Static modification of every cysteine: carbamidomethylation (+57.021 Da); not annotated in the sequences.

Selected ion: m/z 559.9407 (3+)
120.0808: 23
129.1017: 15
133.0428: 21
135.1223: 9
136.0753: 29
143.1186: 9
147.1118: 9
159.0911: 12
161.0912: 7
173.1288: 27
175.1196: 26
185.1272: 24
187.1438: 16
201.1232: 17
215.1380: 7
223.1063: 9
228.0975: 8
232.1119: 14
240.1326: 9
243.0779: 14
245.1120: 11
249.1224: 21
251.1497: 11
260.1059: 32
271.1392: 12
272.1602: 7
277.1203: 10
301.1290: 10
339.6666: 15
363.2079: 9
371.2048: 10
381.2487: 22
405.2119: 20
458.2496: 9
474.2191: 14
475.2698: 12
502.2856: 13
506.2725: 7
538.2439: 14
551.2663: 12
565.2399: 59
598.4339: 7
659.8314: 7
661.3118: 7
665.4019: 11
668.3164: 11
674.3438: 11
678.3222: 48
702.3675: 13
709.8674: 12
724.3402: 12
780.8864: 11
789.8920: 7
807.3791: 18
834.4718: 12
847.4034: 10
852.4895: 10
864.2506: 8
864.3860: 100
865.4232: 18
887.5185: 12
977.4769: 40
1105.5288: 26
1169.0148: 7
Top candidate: VCAK(+114.04)QLGELCTER (99%)
Modifications: a diglycine remnant of ubiquitin on K4; Elemental formula: C67H116N22O24S2; Calculated mass: 1676.7974 Da; Precursor mass error: +1.7 ppm; Explained intensity: 47%; Backbone bonds with an ion: 11 of 12; Organism: Homo sapiens
Marked peaks: imm. C(cam) at 133.0428, y1 at 175.1196, a2 at 232.1119, b2 at 260.1059, y5²⁺ at 339.6666, int(K(+114.04)Q) at 371.2048, y3 at 405.2119, int(CAK(+114.04)) at 474.2191, y4 at 565.2399, y5-NH3 at 661.3118, y10²⁺ at 674.3438, y5 at 678.3222, y11²⁺ at 709.8674, y12-H2O²⁺ at 780.8864, y12²⁺ at 789.8920, y6 at 807.3791, y7 at 864.3860, y8 at 977.4769, y9 at 1105.5288

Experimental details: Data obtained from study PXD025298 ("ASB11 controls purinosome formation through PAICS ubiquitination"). Sample from Homo sapiens. Sample details: material: kidney cells; treatment: proteasome inhibitor MG132; dose: 1 mM; time: 16 hours; medium: SILAC DMEM with 10% dialyzed fetal bovine serum; extract: K-ε-GG ubiquitin remnant peptide enrichment; method: SILAC (heavy Arg10/Lys6 vs light), Orbitrap Elite; silac mix: ASB11 overexpression (heavy) vs empty vector (light). Digestion was done with trypsin. The peptide ions were fragmented by HCD.